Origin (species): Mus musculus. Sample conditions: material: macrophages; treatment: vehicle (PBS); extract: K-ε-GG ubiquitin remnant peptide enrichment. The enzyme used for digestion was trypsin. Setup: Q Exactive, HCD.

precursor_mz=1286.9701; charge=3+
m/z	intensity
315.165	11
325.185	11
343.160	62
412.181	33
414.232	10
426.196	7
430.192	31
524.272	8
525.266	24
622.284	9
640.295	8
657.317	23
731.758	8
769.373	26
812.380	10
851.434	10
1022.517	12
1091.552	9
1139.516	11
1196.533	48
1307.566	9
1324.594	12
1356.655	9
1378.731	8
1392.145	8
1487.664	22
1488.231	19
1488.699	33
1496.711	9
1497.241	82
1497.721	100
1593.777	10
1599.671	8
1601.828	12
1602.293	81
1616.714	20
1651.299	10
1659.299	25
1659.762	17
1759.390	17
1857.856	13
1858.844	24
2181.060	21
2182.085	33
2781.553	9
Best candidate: NEVSLNPLPLATEEGNPLLK[GG]QYQGPTGDSSATFEK (good, 90%)
Modifications: a diglycine remnant of ubiquitin on K20 | Bonds covered: 14 of 34 | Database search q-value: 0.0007 | From protein: Neutral amino acid transporter B(0) (Slc1a5, P51912) | Precursor neutral mass: 3857.888 Da | Residues the ladder does not order: N1-V3, L5-N6, P7-L8, P9-E13, E14-N16, P17-L19, K20-Q21, P25-G27, S29-A31, T32-K35
Ion assignments:
343.160: b3
1196.533: y12
412.181: b4-H2O
430.192: b4
769.373: y7
1659.299: b31-H2O++
525.266: b5-H2O
657.317: b6
1487.664: y14
2181.060: y19
1488.231: b27++
1857.856: y16
1324.594: y13
1601.828: y29++
1139.516: y11
325.185: internal-LNP
315.165: a3
414.232: internal-VSLN
1496.711: y27++
1307.566: y13-NH3
524.272: y4
640.295: b6-NH3
1378.731: b13